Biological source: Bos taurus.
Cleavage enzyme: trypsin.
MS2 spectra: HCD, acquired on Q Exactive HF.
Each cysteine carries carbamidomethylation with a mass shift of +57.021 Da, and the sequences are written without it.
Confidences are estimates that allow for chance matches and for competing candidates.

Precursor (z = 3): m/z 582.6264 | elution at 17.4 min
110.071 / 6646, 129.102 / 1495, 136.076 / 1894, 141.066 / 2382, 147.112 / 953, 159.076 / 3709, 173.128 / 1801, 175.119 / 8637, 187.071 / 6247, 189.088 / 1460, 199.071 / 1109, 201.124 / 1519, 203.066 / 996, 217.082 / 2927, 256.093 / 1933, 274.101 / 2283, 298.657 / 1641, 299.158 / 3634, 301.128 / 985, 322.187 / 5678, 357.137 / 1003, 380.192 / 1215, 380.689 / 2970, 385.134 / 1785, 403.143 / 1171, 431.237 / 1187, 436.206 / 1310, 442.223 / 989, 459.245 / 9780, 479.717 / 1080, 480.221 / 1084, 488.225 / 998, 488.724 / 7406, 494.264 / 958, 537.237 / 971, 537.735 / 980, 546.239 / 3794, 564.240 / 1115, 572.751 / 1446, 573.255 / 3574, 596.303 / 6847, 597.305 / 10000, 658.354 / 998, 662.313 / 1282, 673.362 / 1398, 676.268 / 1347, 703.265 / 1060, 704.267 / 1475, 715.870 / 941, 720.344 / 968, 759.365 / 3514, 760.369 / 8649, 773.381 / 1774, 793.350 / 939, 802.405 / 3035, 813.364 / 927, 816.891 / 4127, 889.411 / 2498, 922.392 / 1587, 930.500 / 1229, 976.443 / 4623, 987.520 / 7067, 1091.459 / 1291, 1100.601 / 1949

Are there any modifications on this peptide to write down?
No modification to report.

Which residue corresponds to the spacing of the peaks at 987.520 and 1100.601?
Difference 113.081, in line with leucine or isoleucine (L/I) (residue mass 113.084).

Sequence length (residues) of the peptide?
15 amino acid residues.

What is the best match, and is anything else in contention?
LSDDNTIGKEEIQQR (prob. 0.99)

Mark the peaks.
173.128 (a(2)); 175.119 (y(1)); 201.124 (b(2)); 431.237 (y(3)); 494.264 (y(8)++); 658.354 (y(11)++); 673.362 (y(5)); 715.870 (y(12)++); 773.381 (y(13)++); 802.405 (y(6)); 816.891 (y(14)++); 930.500 (y(7)); 987.520 (y(8)); 1100.601 (y(9))

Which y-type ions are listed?
y1, y3, y5, y6, y7, y8, y9, y11, y12, y13 and y14.

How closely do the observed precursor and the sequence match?
Calc. m/z 582.6270, error -1.0 ppm.

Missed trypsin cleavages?
1 left uncut: after K9.

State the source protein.
Spectrin alpha chain, non-erythrocytic 1 (SPTAN1, A0A3Q1N827), residues 1835 to 1849.